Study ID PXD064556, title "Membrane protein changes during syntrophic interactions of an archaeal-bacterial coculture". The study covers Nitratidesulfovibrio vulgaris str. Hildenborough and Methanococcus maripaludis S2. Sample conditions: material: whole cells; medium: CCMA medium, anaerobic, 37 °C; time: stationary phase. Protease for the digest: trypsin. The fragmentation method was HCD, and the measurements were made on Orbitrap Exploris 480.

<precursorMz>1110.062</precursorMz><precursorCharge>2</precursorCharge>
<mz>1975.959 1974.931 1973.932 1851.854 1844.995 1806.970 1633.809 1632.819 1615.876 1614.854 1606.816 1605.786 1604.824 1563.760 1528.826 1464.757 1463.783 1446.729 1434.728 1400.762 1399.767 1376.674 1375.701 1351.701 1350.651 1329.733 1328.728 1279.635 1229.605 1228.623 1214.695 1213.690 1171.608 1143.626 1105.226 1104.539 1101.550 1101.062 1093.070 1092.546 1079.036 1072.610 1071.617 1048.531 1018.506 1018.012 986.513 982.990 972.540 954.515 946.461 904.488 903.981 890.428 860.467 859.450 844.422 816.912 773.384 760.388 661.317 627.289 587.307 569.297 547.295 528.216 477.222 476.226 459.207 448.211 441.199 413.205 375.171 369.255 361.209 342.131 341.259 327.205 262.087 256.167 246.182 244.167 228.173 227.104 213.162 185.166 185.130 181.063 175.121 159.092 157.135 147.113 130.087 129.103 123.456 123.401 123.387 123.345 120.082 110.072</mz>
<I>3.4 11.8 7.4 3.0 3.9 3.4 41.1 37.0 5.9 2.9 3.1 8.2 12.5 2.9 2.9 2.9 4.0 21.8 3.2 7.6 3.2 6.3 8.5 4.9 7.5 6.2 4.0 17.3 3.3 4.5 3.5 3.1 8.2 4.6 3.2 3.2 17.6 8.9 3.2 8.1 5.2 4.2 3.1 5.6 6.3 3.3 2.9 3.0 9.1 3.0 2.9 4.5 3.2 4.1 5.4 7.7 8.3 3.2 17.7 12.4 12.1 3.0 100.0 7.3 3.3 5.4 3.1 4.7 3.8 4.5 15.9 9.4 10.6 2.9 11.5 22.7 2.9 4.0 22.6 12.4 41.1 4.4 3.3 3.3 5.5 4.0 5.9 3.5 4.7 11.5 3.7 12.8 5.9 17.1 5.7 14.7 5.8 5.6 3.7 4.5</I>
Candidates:
#1 LAALASEERTEGFAWPEDVK, probability 0.99
Matched intensity: 61% | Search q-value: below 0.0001 | Protein: Glycosyl transferase, group 1 family protein (DVU_2635, Q728G8) | Position in protein: 337-356 | Protein's organism: Nitratidesulfovibrio vulgaris | Stretches of unproven order: L1-A2, S6-E7, R9-E11, P16-E17
Identified fragments:
  120.082 immonium F
  129.103 y1-H2O
  130.087 y1-NH3
  147.113 y1
  157.135 a2
  159.092 immonium W
  185.130 b2
  227.104 int PE
  228.173 a3
  246.182 y2
  256.167 b3
  327.205 int AALA
  341.259 a4
  342.131 int PED
  361.209 y3
  369.255 b4
  441.199 int PEDV
  528.216 int WPED
  569.297 y5-H2O
  587.307 y5
  773.384 y6
  816.912 b15++
  844.422 y7
  890.428 y15++
  1018.012 y18++
  1018.506 y18++ iso1
  1048.531 y9
  1101.062 p-H2O++
  1101.550 p-NH3++
  1171.608 b11
  1228.623 b12
  1375.701 b13
  1434.728 y12
  1446.729 b14
  1563.760 y13
  1604.824 a15
  1632.819 b15
  1633.809 b15 iso1
  1973.932 b18
  1974.931 b18 iso1